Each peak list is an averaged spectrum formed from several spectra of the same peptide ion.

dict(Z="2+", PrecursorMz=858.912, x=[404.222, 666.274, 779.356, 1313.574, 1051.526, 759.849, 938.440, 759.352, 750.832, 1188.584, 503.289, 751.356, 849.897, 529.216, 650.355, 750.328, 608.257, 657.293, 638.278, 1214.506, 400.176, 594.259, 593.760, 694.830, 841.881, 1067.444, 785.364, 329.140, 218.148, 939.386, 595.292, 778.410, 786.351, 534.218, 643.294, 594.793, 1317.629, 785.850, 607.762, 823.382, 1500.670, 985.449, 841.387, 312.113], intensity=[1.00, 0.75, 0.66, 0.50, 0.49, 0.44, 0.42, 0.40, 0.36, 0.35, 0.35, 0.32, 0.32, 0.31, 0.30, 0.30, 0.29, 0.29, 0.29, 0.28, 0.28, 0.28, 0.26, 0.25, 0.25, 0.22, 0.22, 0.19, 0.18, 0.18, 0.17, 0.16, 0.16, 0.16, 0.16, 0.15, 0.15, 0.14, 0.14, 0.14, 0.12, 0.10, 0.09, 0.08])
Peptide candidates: {"AQEAEHLC(+57.02)QFVWAK": "almost certain"}
Chemical formula: C77H113N21O22S | Calculated monoisotopic mass: 1715.8090 Da | Backbone bonds with an ion: 13 of 13
Peak identities: y2 = 218.148, b3-NH3 = 312.113, b3 = 329.140, b4 = 400.176, y3 = 404.222, y4 = 503.289, b5 = 529.216, b9(2+) = 534.218, y9(2+) = 594.793, y9(2+) isotope = 595.292, b10(2+) = 607.762, a6 = 638.278, y5 = 650.355, b11(2+) = 657.293, b6 = 666.274, y11(2+) = 694.830, b12(2+) = 750.328, y12-NH3(2+) = 750.832, a7 = 751.356, y12(2+) = 759.352, y12(2+) isotope = 759.849, y6 = 778.410, b7 = 779.356, b13(2+) = 785.850, b13(2+) isotope = 786.351, y13(2+) = 823.382, precursor-H2O(2+) = 849.897, y7 = 938.440, b8 = 939.386, y8 = 1051.526, b9 = 1067.444, y9 = 1188.584, b10 = 1214.506, b11 = 1313.574, y10 = 1317.629, y12-NH3 = 1500.670

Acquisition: The sample analysed here came from Zea mays. Fragment ions were generated by CID.